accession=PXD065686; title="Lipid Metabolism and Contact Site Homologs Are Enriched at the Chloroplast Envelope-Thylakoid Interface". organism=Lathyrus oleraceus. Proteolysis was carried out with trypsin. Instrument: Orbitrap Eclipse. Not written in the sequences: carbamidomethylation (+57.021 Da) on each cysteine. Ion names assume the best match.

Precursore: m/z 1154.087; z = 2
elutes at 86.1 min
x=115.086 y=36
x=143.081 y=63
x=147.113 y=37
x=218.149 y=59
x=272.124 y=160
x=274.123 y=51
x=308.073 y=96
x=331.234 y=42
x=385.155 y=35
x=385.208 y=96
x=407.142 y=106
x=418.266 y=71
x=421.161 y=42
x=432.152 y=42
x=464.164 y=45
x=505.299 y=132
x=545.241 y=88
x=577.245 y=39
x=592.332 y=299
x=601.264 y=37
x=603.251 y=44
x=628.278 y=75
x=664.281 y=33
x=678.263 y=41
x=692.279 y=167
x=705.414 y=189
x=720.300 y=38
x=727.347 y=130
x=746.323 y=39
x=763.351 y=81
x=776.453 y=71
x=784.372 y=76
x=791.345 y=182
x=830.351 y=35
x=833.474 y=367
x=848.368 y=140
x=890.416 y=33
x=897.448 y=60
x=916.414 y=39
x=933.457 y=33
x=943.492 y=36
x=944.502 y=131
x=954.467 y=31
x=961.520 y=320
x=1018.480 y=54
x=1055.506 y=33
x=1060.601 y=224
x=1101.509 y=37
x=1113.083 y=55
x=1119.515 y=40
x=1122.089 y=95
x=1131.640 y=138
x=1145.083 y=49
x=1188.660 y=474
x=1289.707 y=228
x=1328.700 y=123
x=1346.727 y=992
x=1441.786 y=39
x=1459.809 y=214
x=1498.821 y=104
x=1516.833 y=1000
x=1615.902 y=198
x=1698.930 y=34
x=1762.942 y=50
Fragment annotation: 1516.833 y17, 1346.727 y15, 1188.660 y13, 833.474 y9, 592.332 y6, 1289.707 y14, 1060.601 y11, 1459.809 y16, 1615.902 y18, 705.414 y7, 791.345 b7, 692.279 b6, 272.124 b3, 848.368 b8, 1131.640 y12, 505.299 y5, 944.502 y10-NH3, 727.347 b7-CH4SO, 407.142 int. CM(ox)V, 1498.821 y17-H2O, 385.208 b4, 308.073 int. CM(ox), 1122.089 prec-CH4SO++, 545.241 b5, 763.351 a7, 784.372 b8-CH4SO, 628.278 b6-CH4SO, 418.266 y4, 776.453 y8, 143.081 b2, 897.448 b9-CH4SO, 218.149 y2, 1018.480 b10, 274.123 int. LC, 1762.942 y19, 1145.083 prec-H2O++, 464.164 int. CM(ox)VG, 421.161 int. LCM(ox), 331.234 y3, 1119.515 b11, 147.113 y1, 1101.509 b11-H2O, 115.086 a2, 830.351 b8-H2O, 1698.930 y19-CH4SO, 664.281 a6, 954.467 b10-CH4SO
Best match: AAELCM(ox)VGLGTGAVQGALSSSLAK, 99%
Intensity explained: 87%; Protein match: Protein RETICULATA-RELATED 1, chloroplastic (KIW84_056920, A0A9D5ALS9); Position in protein: 348-371; Observed mass: 2306.159 Da